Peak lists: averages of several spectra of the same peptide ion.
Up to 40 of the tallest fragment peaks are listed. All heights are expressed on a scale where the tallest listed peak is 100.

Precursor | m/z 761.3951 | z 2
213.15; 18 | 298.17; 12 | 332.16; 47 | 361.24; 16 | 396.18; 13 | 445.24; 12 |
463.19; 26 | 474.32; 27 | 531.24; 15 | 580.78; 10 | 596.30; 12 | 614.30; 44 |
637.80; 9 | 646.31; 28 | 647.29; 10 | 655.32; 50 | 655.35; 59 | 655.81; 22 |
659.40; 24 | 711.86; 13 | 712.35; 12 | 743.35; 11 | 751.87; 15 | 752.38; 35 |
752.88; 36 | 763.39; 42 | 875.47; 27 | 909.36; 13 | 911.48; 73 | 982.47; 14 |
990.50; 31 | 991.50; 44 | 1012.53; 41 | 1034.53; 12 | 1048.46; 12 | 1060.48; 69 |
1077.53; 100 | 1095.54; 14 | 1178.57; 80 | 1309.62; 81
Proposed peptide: VIMTSDDTNALTIK
Probability: 99%
Mods: none
Order taken from the database: D7-T8, N9-A10, T12-K14
Fragment assignments: 213.15 b2; 361.24 y3; 445.24 b4; 474.32 y4; 580.78 y11-H2O^2; 646.31 y12-H2O^2; 647.29 b6; 655.32 y12^2; 655.81 y12^2 13C; 659.40 y6; 711.86 y13^2; 712.35 y13^2 13C; 752.38 prec-H2O^2; 752.88 prec-NH3^2; 875.47 y8; 990.50 y9; 1048.46 b10; 1077.53 y10; 1178.57 y11; 1309.62 y12

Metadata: Sample: Zea mays. Fragment ions were generated by CID.